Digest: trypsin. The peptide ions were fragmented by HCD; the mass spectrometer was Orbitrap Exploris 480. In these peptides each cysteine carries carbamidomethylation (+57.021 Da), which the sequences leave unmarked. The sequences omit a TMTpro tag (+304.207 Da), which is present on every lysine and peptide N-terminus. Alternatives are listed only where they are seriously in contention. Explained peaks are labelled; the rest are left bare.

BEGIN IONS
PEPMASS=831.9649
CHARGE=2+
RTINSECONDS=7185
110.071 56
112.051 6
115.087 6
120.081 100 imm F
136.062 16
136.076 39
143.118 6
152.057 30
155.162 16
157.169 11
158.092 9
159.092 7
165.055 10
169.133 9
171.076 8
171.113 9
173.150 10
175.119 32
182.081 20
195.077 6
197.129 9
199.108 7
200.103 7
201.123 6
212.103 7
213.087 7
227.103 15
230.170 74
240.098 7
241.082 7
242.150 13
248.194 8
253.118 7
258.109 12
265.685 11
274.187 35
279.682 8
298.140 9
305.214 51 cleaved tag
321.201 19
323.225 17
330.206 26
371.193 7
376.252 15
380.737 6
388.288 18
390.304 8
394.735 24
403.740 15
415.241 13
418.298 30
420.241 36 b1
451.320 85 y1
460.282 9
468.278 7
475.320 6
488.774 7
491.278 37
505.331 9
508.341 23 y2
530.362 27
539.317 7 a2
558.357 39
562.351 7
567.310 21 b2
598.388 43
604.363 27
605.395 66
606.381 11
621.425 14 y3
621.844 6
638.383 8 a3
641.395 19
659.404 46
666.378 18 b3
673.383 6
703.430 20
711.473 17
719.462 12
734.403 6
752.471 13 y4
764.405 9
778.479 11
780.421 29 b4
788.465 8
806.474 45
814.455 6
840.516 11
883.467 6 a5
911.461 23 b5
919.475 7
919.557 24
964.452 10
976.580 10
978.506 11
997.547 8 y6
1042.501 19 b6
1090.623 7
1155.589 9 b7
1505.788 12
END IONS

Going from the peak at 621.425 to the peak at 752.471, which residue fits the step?
The spacing of 131.046 matches methionine (M), whose residue mass is 131.040.

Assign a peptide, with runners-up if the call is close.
{"DFVNMMLGK": 0.99}

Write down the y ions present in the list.
y1, y2, y3, y4 and y6.

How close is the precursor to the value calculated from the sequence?
Error in ppm: +1.3 (calculated m/z 831.9638).

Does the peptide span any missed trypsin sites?
None.